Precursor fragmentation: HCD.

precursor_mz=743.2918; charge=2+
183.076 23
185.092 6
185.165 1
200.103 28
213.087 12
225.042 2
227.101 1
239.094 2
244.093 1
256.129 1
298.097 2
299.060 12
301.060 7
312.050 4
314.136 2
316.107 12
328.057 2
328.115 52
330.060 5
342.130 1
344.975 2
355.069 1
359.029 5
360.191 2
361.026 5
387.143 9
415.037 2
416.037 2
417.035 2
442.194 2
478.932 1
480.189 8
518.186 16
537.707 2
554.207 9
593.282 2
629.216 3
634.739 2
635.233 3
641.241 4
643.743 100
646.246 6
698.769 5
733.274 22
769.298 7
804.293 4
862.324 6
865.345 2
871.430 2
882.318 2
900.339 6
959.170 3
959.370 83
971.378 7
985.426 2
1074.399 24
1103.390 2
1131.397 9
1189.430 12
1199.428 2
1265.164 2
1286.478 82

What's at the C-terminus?
The residue is histidine (H).

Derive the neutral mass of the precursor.
First m/z − 1.00728, then × 2: 1484.569 Da.

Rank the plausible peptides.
{"AQPDDPESQMAC(+57.02)H": "high, 99%"}

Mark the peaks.
643.743	y11^2
959.370	y8
1286.478	y11
328.115	internal PDD
200.103	b2
1074.399	y9
183.076	b2-NH3
733.274	y6
518.186	y4
1189.430	y10
316.107	y2
213.087	internal PD
387.143	y3
554.207	internal PDDPE
480.189	y8^2
185.092	internal PD-CO
646.246	y5
862.324	y7
698.769	y12-H2O^2
641.241	internal PDDPES
629.216	y5-NH3
635.233	y11-NH3^2
634.739	y11-H2O^2
442.194	internal PESQ
298.097	y2-H2O
537.707	y9^2
314.136	internal PES
342.130	internal DPE
227.101	internal PE

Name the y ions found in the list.
y2, y3, y4, y5, y6, y7, y8, y9, y10 and y11.

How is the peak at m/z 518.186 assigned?
For m/z 518.186, the assignment is y4: the last 4 residues (MACH), charge 1+.

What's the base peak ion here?
Peak at m/z 643.743, assigned y11^2: the last 11 residues (PDDPESQMACH), charge 2+.